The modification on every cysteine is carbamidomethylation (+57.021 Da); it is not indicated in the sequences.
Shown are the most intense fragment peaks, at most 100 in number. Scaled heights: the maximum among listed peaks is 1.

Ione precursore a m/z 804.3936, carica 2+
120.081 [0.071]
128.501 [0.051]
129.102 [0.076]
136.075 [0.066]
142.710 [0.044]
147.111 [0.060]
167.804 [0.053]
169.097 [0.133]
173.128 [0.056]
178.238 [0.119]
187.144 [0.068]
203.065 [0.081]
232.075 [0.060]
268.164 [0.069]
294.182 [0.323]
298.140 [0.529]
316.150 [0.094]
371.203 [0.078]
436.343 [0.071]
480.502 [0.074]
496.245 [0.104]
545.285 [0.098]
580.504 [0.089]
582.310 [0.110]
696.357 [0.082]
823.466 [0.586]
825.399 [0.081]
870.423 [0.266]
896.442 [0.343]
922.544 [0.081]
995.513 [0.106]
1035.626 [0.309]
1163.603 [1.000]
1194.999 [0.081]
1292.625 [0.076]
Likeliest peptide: DSIEPAVAESLSN[Deamidated]FK
Chance of being right: 98%
Molecular formula: C70H110N16O27 | Error: +0.0 ppm | Share of listed intensity explained: 60% | Bonds covered: 10 of 14 | Source protein: Extended synaptotagmin-2-A isoform X1 (LOC113492714, A0A7E5VCV0) | Location: 135-149 | Organism: Trichoplusia ni | Neutral mass: 1606.773 Da
Fragment matches: 120.081 (imm(F)) | 129.102 (y1-H2O) | 147.111 (y1) | 169.097 (int(PA)) | 203.065 (b2) | 268.164 (int(PAV)) | 294.182 (y2) | 298.140 (b3-H2O) | 316.150 (b3) | 496.245 (y4) | 582.310 (y11 2+) | 696.357 (y6) | 825.399 (y7) | 896.442 (y8) | 995.513 (y9) | 1163.603 (y11) | 1292.625 (y12)

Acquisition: The study's record names Spodoptera frugiperda and Trichoplusia ni. The sample: strain: High Five; material: cells; extract: tryptic peptides, high pH reversed-phase prefractionated; method: MaxQuant Andromeda peak list, HCD FTMS. The digest was prepared with trypsin. The peak lists were processed by MaxQuant, which moves fragments of known charge to their 1+ m/z.